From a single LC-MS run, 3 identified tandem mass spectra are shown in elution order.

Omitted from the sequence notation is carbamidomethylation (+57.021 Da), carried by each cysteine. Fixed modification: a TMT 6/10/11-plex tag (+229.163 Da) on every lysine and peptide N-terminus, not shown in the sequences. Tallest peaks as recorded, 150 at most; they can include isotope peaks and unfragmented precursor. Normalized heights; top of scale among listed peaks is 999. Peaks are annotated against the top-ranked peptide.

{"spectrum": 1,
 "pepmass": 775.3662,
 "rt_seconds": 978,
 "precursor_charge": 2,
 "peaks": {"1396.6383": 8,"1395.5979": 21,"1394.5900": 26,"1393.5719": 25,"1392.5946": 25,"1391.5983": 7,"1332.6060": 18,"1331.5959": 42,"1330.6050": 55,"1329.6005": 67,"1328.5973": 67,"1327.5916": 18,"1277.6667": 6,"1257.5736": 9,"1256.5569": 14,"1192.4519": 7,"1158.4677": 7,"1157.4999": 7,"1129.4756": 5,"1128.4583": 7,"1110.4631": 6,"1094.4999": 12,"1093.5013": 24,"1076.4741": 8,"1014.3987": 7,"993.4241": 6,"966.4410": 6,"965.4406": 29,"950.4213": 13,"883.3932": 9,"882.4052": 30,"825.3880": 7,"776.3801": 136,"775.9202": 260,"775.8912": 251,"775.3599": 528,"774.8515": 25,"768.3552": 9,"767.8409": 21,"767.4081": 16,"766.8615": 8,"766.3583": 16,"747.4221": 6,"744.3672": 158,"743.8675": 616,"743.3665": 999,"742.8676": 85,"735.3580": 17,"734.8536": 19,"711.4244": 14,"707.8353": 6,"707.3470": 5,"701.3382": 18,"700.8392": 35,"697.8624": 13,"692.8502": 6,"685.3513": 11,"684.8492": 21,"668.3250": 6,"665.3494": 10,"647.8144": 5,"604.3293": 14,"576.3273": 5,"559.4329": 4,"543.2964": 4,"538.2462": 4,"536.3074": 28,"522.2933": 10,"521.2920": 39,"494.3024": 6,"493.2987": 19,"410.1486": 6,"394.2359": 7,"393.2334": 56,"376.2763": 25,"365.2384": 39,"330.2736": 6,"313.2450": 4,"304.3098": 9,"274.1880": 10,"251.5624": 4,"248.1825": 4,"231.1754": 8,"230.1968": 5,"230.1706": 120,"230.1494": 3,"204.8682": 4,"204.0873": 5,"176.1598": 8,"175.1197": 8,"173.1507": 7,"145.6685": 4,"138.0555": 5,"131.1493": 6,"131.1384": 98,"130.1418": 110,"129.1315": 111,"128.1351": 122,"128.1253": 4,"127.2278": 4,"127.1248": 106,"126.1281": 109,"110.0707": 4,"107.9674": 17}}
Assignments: 376.28 = y1 +K, 536.31 = y2 +C, 665.35 = y3 +E, 825.39 = y4 +C, 882.41 = y5 +G, 1157.50 = y7 +QM[Oxidation], 393.23 = b1 +Y, 521.29 = b2 +Q, 668.33 = b3 +M[Oxidation], 965.44 = y6-CH4SO, 1093.50 = y7-CH4SO, 604.33 = b3-CH4SO, 707.35 = b4-H2O, 950.42 = b6-CH4SO, 1110.46 = b7-CH4SO, 365.24 = a1, 493.30 = a2, 743.37 = parent-CH4SO^2, 766.36 = parent-H2O^2, 775.36 = parent^2, 230.17 = whole tag, 126.13 = tag reporter, 127.12 = tag reporter, 128.13 = tag reporter, 128.14 = tag reporter, 129.13 = tag reporter, 130.14 = tag reporter, 131.14 = tag reporter, 131.15 = tag reporter, 231.18 = whole tag M+1, 394.24 = b1 M+1, 494.30 = a2 M+1, 522.29 = b2 M+1, 743.87 = parent-CH4SO^2 M+1, 744.37 = parent-CH4SO^2 M+2, 766.86 = parent-H2O^2 M+1, 966.44 = y6-CH4SO M+1, 1094.50 = y7-CH4SO M+1
Peptide candidates:
1. YQM[Oxidation]GCECK (confidence 0.90)
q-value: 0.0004; From protein: Metalloproteinase inhibitor 2 (Timp2, P30121); Organism: Rattus norvegicus

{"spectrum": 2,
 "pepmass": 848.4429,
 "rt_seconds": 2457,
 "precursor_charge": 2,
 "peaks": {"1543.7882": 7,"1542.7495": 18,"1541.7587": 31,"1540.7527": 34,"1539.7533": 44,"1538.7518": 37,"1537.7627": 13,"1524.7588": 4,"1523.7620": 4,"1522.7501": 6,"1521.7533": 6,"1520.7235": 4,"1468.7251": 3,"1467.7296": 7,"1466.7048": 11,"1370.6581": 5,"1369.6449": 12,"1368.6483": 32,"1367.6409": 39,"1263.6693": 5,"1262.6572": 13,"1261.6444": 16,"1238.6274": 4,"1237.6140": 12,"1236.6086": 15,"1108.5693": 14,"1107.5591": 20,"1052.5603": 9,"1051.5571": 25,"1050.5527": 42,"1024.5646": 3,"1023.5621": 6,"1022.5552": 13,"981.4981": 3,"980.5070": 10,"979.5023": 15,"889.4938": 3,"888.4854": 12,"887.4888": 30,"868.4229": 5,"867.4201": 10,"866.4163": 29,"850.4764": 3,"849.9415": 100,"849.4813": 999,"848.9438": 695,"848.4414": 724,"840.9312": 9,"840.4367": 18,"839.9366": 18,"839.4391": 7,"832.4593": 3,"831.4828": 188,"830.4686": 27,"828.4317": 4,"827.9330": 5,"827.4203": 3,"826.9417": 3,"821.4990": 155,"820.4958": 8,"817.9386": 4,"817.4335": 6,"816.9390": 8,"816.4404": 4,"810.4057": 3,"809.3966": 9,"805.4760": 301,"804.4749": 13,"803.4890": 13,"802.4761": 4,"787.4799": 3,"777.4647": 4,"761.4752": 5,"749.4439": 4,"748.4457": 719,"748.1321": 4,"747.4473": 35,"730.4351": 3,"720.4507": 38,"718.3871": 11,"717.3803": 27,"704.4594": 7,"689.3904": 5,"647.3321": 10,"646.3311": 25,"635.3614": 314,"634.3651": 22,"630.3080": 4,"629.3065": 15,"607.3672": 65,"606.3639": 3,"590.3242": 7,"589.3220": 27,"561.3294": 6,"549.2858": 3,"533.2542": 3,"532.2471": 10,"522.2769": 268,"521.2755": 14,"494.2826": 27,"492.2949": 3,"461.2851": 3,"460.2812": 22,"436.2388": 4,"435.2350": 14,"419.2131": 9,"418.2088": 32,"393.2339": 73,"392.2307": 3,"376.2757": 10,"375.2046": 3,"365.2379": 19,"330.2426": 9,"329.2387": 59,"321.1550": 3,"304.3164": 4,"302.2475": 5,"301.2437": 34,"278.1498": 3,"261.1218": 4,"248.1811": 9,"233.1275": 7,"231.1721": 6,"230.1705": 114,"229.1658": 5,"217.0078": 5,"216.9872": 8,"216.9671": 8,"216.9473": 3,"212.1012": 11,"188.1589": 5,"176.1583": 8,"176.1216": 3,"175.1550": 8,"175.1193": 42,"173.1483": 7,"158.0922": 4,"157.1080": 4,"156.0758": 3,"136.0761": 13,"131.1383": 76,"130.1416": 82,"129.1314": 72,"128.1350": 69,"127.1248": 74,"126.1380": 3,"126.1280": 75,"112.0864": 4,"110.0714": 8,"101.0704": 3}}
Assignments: 175.12 = y1 +R, 435.24 = y3 +PY, 646.33 = y5 +PN, 809.40 = y6 +Y, 866.42 = y7 +G, 979.50 = y8 +L, 1107.56 = y9 +Q, 1236.61 = y10 +E, 1367.64 = y11 +M, 329.24 = b1 +V, 460.28 = b2 +M, 589.32 = b3 +E, 717.38 = b4 +Q, 830.47 = b5 +L, 887.49 = b6 +G, 1050.55 = b7 +Y, 1261.64 = b9 +PN, 1521.75 = b11 +PY, 157.11 = y1-H2O, 158.09 = y1-NH3, 321.16 = y2-NH3, 418.21 = y3-NH3, 532.25 = y4-NH3, 629.31 = y5-NH3, 301.24 = a1, 561.33 = a3, 689.39 = a4, 1022.56 = a7, 839.44 = parent-H2O^2, 848.44 = parent^2, 101.07 = imm. Q, 112.09 = imm. R-NH3, 136.08 = imm. Y, 230.17 = whole tag, 126.13 = tag reporter, 127.12 = tag reporter, 128.14 = tag reporter, 129.13 = tag reporter, 130.14 = tag reporter, 131.14 = tag reporter, 176.12 = y1 M+1, 231.17 = whole tag M+1, 302.25 = a1 M+1, 330.24 = b1 M+1, 419.21 = y3-NH3 M+1, 436.24 = y3 M+1, 461.29 = b2 M+1, 533.25 = y4-NH3 M+1, 590.32 = b3 M+1, 630.31 = y5-NH3 M+1, 647.33 = y5 M+1, 718.39 = b4 M+1, 810.41 = y6 M+1, 848.94 = parent^2 M+1, 867.42 = y7 M+1, 868.42 = y7 M+2, 888.49 = b6 M+1, 889.49 = b6 M+2, 980.51 = y8 M+1, 1023.56 = a7 M+1, 1024.56 = a7 M+2, 1051.56 = b7 M+1, 1052.56 = b7 M+2, 1108.57 = y9 M+1, 1237.61 = y10 M+1, 1238.63 = y10 M+2, 1262.66 = b9 M+1, 1263.67 = b9 M+2, 1368.65 = y11 M+1, 1369.64 = y11 M+2, 1370.66 = y11 M+3, 1522.75 = b11 M+1, 1523.76 = b11 M+2, 1524.76 = b11 M+3
Peptide candidates:
1. VMEQLGYPNPYR (confidence 0.99)
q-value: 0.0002

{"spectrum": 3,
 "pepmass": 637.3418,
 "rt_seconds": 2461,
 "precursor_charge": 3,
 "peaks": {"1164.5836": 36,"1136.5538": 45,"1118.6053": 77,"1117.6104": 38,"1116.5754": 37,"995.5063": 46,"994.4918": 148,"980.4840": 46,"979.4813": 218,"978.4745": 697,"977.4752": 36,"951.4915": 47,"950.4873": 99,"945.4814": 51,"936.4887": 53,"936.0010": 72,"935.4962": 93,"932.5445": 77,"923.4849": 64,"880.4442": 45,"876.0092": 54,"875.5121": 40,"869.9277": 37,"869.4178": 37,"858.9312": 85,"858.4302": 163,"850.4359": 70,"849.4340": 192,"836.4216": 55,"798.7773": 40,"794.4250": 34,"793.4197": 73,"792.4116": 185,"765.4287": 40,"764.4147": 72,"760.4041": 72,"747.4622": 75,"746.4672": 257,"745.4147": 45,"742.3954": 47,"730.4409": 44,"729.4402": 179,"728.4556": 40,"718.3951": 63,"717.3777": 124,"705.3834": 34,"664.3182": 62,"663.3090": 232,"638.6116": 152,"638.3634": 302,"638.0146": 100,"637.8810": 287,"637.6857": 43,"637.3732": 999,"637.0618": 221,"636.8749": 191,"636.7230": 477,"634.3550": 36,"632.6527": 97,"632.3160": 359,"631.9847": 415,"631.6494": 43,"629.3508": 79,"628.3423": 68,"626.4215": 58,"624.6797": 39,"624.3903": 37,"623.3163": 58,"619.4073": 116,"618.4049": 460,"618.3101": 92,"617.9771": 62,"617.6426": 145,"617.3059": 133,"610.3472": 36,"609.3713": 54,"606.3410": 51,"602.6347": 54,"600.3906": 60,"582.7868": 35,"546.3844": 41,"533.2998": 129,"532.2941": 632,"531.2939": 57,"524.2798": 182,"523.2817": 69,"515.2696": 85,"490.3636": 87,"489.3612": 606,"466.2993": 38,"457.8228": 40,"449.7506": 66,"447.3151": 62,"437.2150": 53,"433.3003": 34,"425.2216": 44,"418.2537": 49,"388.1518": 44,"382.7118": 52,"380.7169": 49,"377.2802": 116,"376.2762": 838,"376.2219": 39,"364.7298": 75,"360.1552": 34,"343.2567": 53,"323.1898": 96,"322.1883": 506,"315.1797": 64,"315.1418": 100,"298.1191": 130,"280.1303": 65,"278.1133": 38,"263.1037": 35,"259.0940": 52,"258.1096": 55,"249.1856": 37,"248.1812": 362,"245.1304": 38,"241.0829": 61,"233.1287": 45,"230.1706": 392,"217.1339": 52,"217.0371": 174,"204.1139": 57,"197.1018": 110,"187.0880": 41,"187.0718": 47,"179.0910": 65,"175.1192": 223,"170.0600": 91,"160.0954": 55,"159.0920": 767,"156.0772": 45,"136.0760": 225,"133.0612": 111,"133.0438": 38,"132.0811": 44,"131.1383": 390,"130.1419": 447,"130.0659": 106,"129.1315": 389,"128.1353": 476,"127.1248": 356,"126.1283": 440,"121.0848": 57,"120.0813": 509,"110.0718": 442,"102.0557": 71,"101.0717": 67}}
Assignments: 376.28 = y1 +K, 489.36 = y2 +I, 618.40 = y3 +E, 746.47 = y4 +Q, 932.54 = y5 +W, 531.29 = y6^2 +E, 1118.61 = y7 +G, 418.25 = b2 +ST, 532.29 = b3 +N, 629.35 = b4 +P, 792.41 = b5 +Y, 849.43 = b6 +G, 978.47 = b7 +E, 600.39 = y3-H2O, 728.46 = y4-H2O, 729.44 = y4-NH3, 364.73 = y4-H2O^2, 515.27 = b3-NH3, 764.41 = a5, 950.49 = a7, 187.07 = int(GE), 258.11 = int(QE), 101.07 = imm. Q, 102.06 = imm. E, 136.08 = imm. Y, 159.09 = imm. W, 230.17 = whole tag, 126.13 = tag reporter, 127.12 = tag reporter, 128.14 = tag reporter, 129.13 = tag reporter, 130.14 = tag reporter, 131.14 = tag reporter, 160.10 = imm. W M+1, 377.28 = y1 M+1, 490.36 = y2 M+1, 533.30 = b3 M+1, 619.41 = y3 M+1, 730.44 = y4-NH3 M+1, 793.42 = b5 M+1, 794.43 = b5 M+2, 850.44 = b6 M+1, 951.49 = a7 M+1, 979.48 = b7 M+1, 980.48 = b7 M+2
Peptide candidates:
1. STNPYGEWQEIK (confidence 0.99)
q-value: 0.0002; From protein: WW domain-binding protein 4 (Wbp4, Q5HZF2); Organism: Rattus norvegicus

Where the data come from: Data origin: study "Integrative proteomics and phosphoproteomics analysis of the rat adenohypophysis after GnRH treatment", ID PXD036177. This sample is of Rattus norvegicus origin. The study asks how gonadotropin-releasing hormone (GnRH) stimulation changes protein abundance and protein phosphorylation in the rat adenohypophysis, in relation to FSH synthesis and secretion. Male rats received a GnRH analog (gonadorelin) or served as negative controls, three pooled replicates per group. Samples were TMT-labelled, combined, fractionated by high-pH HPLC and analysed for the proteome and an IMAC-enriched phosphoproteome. For digestion, trypsin was used. Mass spectrometer Q Exactive HF, fragmentation HCD.